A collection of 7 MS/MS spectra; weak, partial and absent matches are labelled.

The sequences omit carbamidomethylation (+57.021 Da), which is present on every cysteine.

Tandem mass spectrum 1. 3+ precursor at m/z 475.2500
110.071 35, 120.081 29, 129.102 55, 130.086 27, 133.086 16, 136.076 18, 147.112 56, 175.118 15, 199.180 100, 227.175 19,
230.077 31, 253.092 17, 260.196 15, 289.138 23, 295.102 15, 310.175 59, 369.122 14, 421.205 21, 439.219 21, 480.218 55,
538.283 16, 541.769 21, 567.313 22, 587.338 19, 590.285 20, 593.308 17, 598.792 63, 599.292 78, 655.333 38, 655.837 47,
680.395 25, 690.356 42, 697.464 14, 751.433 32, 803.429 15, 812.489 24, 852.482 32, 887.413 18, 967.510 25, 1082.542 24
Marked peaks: 147.112 = y1 +K, 310.175 = y2 +Y, 439.219 = y3 +E, 567.313 = y4 +K, 680.395 = y5 +L, 751.433 = y6 +A, 852.482 = y7 +T, 967.510 = y8 +D, 1082.542 = y9 +D, 541.769 = y9^2, 598.792 = y10^2 +N, 655.333 = y11^2 +L, 227.175 = b2 +IL, 129.102 = y1-18, 130.086 = y1-17, 421.205 = y3-18, 590.285 = y10-17^2, 199.180 = a2, 230.077 = internal-ND, 136.076 = immonium Y, 599.292 = y10^2+i, 655.837 = y11^2+i
Top candidate: ILNDDTALKEYK picked at isotope +1 (80%); ILN[Deamidated]DDTALKEYK (10%)
Deamidation and a 13C precursor both add about 1 Da.
Source protein: UV excision repair protein RAD23 homolog B (RAD23B, P54727); Organism: Homo sapiens

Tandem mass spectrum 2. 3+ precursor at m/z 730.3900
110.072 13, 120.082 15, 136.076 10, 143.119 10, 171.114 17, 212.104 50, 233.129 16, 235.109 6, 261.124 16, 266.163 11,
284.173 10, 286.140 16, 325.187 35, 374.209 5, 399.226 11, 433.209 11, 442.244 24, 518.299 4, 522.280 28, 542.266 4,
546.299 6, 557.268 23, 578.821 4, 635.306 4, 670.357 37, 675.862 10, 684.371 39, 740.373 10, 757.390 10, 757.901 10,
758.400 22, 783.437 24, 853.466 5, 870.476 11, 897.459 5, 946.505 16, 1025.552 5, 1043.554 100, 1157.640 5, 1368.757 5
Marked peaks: 284.173 = y2 +HK, 442.244 = y4 +GT, 557.268 = y5 +D, 670.357 = y6 +I, 783.437 = y7 +L, 946.505 = y8 +Y, 1043.554 = y9 +P, 522.280 = y9^2, 578.821 = y10^2 +L, 684.371 = y12^2 +PN, 757.901 = y13^2 +F, 266.163 = y2-18, 1025.552 = y9-18, 675.862 = y12-17^2, 143.119 = internal-LG-28, 171.114 = internal-LG, 212.104 = internal-PN, 233.129 = internal-PY-28, 261.124 = internal-PY, 286.140 = internal-GLD, 325.187 = internal-PNL, 374.209 = internal-LPY, 399.226 = internal-LGLD, 433.209 = internal-GLDF, 110.072 = immonium H, 120.082 = immonium F, 136.076 = immonium Y, 758.400 = y13^2+i
Top candidate: FKLGLDFPNLPYLIDGTHK picked at isotope +1 (75%); FKLGLDFPN[Deamidated]LPYLIDGTHK (15%)
Deamidation and a 13C precursor both add about 1 Da.
Source protein: Glutathione S-transferase Mu 2 (GSTM2, P28161); Organism: Homo sapiens

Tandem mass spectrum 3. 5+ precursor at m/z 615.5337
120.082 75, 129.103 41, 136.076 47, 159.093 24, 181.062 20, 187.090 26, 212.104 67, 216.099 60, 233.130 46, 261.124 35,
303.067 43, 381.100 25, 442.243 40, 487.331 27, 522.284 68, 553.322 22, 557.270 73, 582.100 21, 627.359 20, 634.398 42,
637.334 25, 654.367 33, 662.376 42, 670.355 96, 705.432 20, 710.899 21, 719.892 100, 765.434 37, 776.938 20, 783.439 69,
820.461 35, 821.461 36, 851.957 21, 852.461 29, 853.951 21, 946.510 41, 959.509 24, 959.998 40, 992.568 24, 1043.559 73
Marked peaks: 442.243 = y4, 557.270 = y5 +D, 670.355 = y6 +I, 783.439 = y7 +L, 946.510 = y8 +Y, 1043.559 = y9 +P, 522.284 = y9^2, 216.099 = b2 +SQ, 853.951 = b14^2, 959.509 = b16^2 +PN, 129.103 = y1-18, 765.434 = y7-18, 212.104 = internal-PN, 233.130 = internal-PY-28, 261.124 = internal-PY, 120.082 = immonium F, 136.076 = immonium Y, 159.093 = immonium W
Top candidate: SQWLNEKFKLGLDFPNLPYLIDGTHK (90%)
Chemical formula: C145H217N35O39; Calculated monoisotopic mass: 3072.6073 Da; Intensity explained: 57%; Bonds covered: 9 of 25; Source protein: Glutathione S-transferase Mu 2 (GSTM2, P28161); Organism: Homo sapiens

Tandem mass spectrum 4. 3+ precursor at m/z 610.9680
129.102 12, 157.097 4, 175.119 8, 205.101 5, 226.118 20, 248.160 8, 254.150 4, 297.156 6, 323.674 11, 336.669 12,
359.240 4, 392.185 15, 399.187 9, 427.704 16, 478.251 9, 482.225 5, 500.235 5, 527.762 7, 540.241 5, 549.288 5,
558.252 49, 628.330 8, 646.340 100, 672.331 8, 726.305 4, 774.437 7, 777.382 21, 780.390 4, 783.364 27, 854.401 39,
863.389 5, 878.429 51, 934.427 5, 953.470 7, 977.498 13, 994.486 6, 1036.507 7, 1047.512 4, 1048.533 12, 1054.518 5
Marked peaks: 248.160 = y2 +TK, 478.251 = y4 +TE, 549.288 = y5 +A, 646.340 = y6 +P, 323.674 = y6^2, 777.382 = y7 +M, 878.429 = y8 +T, 977.498 = y9 +V, 1048.533 = y10 +A, 558.252 = b5, 783.364 = b7 +PQ, 392.185 = b7^2, 854.401 = b8 +A, 427.704 = b8^2, 953.470 = b9 +V, 1054.518 = b10 +T, 527.762 = b10^2, 129.102 = y1-18, 628.330 = y6-18, 540.241 = b5-18, 1036.507 = b10-18, 226.118 = internal-PQ, 297.156 = internal-PQA, 399.187 = internal-PATE, 500.235 = internal-PATET
Top candidate: KQN[Deamidated]ADPQAVTMPATETK (65%); KQ[Deamidated]NADPQAVTMPATETK (35%)
The fragments leave the site open.
Source protein: Melanoma-associated antigen D2 (MAGED2, Q9UNF1); Organism: Homo sapiens

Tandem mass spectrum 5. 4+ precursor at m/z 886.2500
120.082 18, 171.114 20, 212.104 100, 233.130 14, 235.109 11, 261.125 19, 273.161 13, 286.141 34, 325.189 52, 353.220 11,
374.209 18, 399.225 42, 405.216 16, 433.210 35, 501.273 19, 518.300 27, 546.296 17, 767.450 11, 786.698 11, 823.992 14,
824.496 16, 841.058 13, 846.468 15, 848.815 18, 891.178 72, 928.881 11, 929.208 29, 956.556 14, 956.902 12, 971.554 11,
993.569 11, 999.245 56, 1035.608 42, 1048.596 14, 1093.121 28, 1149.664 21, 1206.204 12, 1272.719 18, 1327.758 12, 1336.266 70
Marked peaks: 767.450 = y13^2, 823.992 = y14^2 +I, 1035.608 = y18^2, 1093.121 = y19^2 +D, 1149.664 = y20^2 +I, 1206.204 = y21^2 +L, 1336.266 = y23^2 +PY, 891.178 = y23^3, 928.881 = y24^3 +L, 1048.596 = y27^3 +FPN[Deamidated], 171.114 = b2 +LG, 399.225 = b4 +LD, 546.296 = b5 +F, 1327.758 = y23-17^2, 518.300 = a5, 233.130 = internal-PY-28, 261.125 = internal-PY, 286.141 = internal-GLD, 374.209 = internal-LPY, 433.210 = internal-GLDF, 120.082 = immonium F, 824.496 = y14^2+i, 929.208 = y24^3+i
Top candidate: LGLDFPN[Deamidated]LPYLIDGTHKITQSNAILRYIARK (80%); LGLDFPNLPYLIDGTHKITQSNAILRYIARK picked at isotope +1 (10%)
Source protein: Glutathione S-transferase Mu 2 (GSTM2, P28161); Organism: Homo sapiens

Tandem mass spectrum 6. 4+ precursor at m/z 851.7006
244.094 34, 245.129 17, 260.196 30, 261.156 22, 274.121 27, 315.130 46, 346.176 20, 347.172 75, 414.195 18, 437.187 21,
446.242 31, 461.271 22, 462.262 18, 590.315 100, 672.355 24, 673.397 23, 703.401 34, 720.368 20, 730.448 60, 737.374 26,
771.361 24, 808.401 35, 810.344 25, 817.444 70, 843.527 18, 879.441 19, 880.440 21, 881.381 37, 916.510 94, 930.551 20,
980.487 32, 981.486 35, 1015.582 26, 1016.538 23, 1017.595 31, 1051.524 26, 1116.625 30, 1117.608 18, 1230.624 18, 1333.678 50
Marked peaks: 260.196 = y2 +LK, 462.262 = y4 +SD, 590.315 = y6 +GA, 703.401 = y7 +I, 817.444 = y8 +N, 916.510 = y9 +V, 1015.582 = y10 +V, 1116.625 = y11 +T, 1333.678 = y13 +GC, 673.397 = b6, 1230.624 = b11, 346.176 = internal-TPF
Top candidate: LTPFTISENLNLALNSASAIGCTVVNIGASDLK (90%)
Chemical formula: C148H247N39O50S; Calculated monoisotopic mass: 3402.7705 Da; Intensity explained: 39%; Bonds covered: 11 of 32; Source protein: Plastin-1 (PLS1, Q14651); Organism: Homo sapiens

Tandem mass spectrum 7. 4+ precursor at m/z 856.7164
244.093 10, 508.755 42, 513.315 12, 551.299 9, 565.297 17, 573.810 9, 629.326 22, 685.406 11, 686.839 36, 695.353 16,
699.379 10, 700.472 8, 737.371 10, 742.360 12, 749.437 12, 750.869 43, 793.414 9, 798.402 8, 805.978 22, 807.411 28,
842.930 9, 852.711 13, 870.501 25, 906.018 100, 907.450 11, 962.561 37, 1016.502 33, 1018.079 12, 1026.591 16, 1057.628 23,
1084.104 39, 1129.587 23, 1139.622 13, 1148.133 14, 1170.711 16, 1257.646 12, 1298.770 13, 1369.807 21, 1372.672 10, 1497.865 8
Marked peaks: 700.472 = y6, 1057.628 = y9 +DEL, 1170.711 = y10 +I, 1298.770 = y11 +Q, 1369.807 = y12 +A, 685.406 = y12^2, 1497.865 = y13 +Q, 749.437 = y13^2, 805.978 = y14^2 +L, 870.501 = y15^2 +E, 906.018 = y16^2 +A, 962.561 = y17^2 +I, 1026.591 = y18^2 +Q, 1084.104 = y19^2 +D, 1148.133 = y20^2 +Q, 513.315 = b4, 699.379 = b6 +GE, 1016.502 = b9 +TTD, 508.755 = b9^2, 1129.587 = b10 +L, 565.297 = b10^2, 1257.646 = b11 +Q, 629.326 = b11^2, 1372.672 = b12 +D, 686.839 = b12^2, 750.869 = b13^2 +Q, 807.411 = b14^2 +I, 842.930 = b15^2 +A, 907.450 = b16^2 +E, 1018.079 = y18-17^2, 1139.622 = y20-17^2, 742.360 = b13-17^2, 798.402 = b14-18^2, 244.093 = internal-QD
Top candidate: RKLDGETTDLQDQIAELQAQIDELKLQLAK (99%)
Chemical formula: C147H251N41O52; Calculated monoisotopic mass: 3422.8257 Da; Intensity explained: 92%; Bonds covered: 16 of 29; Source protein: Myosin-10 (MYH10, P35580); Organism: Homo sapiens

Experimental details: The sample originates from Homo sapiens. Digested with trypsin. Ion dissociation was performed by HCD.